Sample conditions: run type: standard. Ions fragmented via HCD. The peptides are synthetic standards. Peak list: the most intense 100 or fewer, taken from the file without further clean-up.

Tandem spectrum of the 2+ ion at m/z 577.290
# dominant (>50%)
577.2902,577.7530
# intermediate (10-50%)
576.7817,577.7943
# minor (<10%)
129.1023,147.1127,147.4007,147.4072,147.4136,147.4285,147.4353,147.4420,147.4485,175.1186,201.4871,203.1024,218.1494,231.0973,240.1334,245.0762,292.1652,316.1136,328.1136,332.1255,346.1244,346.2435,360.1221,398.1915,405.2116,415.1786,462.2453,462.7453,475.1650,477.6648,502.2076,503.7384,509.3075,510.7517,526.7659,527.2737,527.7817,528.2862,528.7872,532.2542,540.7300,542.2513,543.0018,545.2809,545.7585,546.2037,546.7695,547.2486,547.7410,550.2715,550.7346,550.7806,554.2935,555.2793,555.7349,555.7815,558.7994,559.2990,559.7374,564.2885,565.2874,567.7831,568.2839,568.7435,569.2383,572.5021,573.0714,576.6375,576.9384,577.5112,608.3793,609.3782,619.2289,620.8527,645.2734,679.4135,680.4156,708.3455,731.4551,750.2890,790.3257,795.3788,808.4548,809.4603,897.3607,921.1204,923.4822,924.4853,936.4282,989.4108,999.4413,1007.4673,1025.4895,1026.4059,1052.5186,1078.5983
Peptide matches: {"TEDEAVYKAK": "firm, 99%"}
Formula: C50H80N12O19
Monoisotopic mass: 1152.5663 Da
Explained intensity: 42%
Observed mass: 1152.565 Da
Order not shown by the fragments: none
Peaks accounted for: parent 2+ at 577.2902, parent 2+ M+1 at 577.7943, y8 at 923.4822, b2 at 231.0973, y1-H2O at 129.1023, y8 M+1 at 924.4853, a2 at 203.1024, parent-H2O 2+ at 568.2839, y7 at 808.4548, y5 at 608.3793, y1 at 147.1127, y8 2+ at 462.2453, y4 at 509.3075, y6 at 679.4135, b3 at 346.1244, y2 at 218.1494, b4 at 475.1650, y9 2+ at 526.7659, y8 2+ M+1 at 462.7453, b9 at 1007.4673, y7 M+1 at 809.4603, b5 at 546.2037, b6 at 645.2734, y3 at 346.2435, int. DEA at 316.1136, y9 at 1052.5186, y6 M+1 at 680.4156, b3-H2O at 328.1136, b8 at 936.4282, int. DEAV at 415.1786, b7-H2O at 790.3257, y5 M+1 at 609.3782